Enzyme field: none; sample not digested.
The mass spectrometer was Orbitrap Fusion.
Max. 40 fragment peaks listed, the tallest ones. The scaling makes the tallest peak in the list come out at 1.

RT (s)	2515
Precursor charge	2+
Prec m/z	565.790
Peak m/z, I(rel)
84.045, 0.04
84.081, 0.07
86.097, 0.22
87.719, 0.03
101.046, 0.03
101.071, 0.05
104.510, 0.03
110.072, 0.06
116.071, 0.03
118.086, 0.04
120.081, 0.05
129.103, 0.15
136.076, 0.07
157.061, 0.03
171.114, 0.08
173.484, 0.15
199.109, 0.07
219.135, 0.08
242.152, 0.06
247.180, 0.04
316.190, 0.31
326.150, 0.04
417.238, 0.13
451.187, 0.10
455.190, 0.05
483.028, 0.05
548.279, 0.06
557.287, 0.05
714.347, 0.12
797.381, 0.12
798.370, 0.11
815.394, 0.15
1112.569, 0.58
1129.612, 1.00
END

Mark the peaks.
118.086 (y1 +V) | 219.135 (y2 +T) | 316.190 (y3 +P) | 417.238 (y4 +T) | 242.152 (b2 +IQ) | 714.347 (b6) | 815.394 (b7 +T) | 797.381 (b7-H2O) | 798.370 (b7-NH3) | 84.045 (immonium E-H2O) | 86.097 (immonium L/I) | 101.071 (immonium Q)

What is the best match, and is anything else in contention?
IQENTQTPTV
Posterior probability: 99%

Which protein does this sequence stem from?
Nascent polypeptide-associated complex subunit alpha (NACA, Q13765), residues 153 to 162; it is shared, with other genes numbering 2.

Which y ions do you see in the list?
y1, y2, y3 and y4.

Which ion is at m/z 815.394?
The peak at m/z 815.394 is assigned to b7, which represents the first 7 residues (IQENTQT), charge 1+.